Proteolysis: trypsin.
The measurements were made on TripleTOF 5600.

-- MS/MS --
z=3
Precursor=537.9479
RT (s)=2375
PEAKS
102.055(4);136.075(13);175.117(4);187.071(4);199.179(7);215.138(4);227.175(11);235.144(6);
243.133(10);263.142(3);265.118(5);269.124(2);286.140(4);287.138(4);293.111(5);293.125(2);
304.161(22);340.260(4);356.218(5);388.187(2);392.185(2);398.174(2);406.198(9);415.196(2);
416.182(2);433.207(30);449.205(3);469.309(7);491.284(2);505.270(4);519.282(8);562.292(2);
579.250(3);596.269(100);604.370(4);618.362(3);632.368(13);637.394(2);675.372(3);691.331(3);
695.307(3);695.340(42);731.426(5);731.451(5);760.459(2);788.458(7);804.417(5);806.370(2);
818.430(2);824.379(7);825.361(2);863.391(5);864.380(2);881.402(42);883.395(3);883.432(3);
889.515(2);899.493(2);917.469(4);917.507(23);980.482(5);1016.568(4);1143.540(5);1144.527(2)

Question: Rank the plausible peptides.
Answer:
- LLLEYVGEVYEER (99%)

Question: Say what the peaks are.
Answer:
y(1) +R 175.12
y(2) +E 304.16
y(3) +E 433.21
y(4) +Y 596.27
y(5) +V 695.34
y(6) +E 824.38
y(7) +G 881.40
y(8) +V 980.48
y(9) +Y 1143.54
b(2) +LL 227.18
b(3) +L 340.26
b(4) +E 469.31
b(5) +Y 632.37
b(6) +V 731.43
b(7) +G 788.46
b(8) +E 917.51
b(9) +V 1016.57
y(2)-NH3 287.14
y(3)-H2O 415.20
y(3)-NH3 416.18
y(4)-NH3 579.25
y(6)-H2O 806.37
y(7)-H2O 863.39
y(7)-NH3 864.38
b(8)-H2O 899.49
a(2) 199.18
a(5) 604.37
a(7) 760.46
internal GE 187.07
internal LE-CO 215.14
internal YV-CO 235.14
internal LE 243.13
internal YV 263.14
internal EY-CO 265.12
internal VGE 286.14
internal EY 293.11
internal LLE 356.22
internal LEY-H2O 388.19
internal EYV 392.19
internal LEY 406.20
internal EYVG 449.21
internal LEYV 505.27
internal LLEY 519.28
Imm-E 102.06
Imm-Y 136.08

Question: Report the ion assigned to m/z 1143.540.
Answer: You are looking at y(9) at m/z 1143.540, which corresponds to the last 9 residues (YVGEVYEER), charge 1+.